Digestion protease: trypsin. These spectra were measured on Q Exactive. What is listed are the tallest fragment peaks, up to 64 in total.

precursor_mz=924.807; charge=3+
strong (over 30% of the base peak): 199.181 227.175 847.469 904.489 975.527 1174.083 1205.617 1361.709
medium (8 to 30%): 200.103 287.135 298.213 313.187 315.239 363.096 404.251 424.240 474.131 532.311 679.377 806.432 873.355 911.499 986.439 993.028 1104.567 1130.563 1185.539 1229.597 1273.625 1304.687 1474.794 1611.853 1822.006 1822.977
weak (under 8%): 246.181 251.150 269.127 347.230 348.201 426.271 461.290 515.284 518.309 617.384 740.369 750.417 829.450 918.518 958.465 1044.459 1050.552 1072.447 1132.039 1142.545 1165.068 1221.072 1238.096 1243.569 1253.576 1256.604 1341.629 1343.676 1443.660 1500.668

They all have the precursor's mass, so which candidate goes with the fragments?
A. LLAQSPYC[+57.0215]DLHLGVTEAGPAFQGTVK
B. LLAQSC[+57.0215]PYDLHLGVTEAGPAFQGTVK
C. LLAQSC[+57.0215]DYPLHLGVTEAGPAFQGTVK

Answer: C
How many b and y ions does each candidate match? 24 for A, 25 for B and 28 for C.

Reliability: 0.99
Annotated peaks: 199.181 [a2], 200.103 [int(AQ)], 227.175 [b2], 246.181 [y2], 251.150 [int(LH)], 269.127 [int(AQS-H2O)], 287.135 [int(AQS)], 298.213 [b3], 313.187 [int(LAQ)], 347.230 [y3], 348.201 [int(PLH)], 363.096 [int(SC[+57.0215]D)], 404.251 [y4], 424.240 [y8++], 426.271 [b4], 461.290 [int(PLHL)], 515.284 [y5-NH3], 518.309 [int(PLHLG)], 532.311 [y5], 679.377 [y6], 750.417 [y7], 806.432 [y16++], 829.450 [y8-H2O], 847.469 [y8], 904.489 [y9], 911.499 [y18++], 975.527 [y10], 993.028 [y19++], 1050.552 [y20++], 1104.567 [y11], 1130.563 [y21++], 1165.068 [y22-H2O++], 1174.083 [y22++], 1205.617 [y12], 1229.597 [y23-NH3++], 1238.096 [y23++], 1273.625 [y24++], 1304.687 [y13], 1361.709 [y14], 1474.794 [y15], 1611.853 [y16], 1822.006 [y18]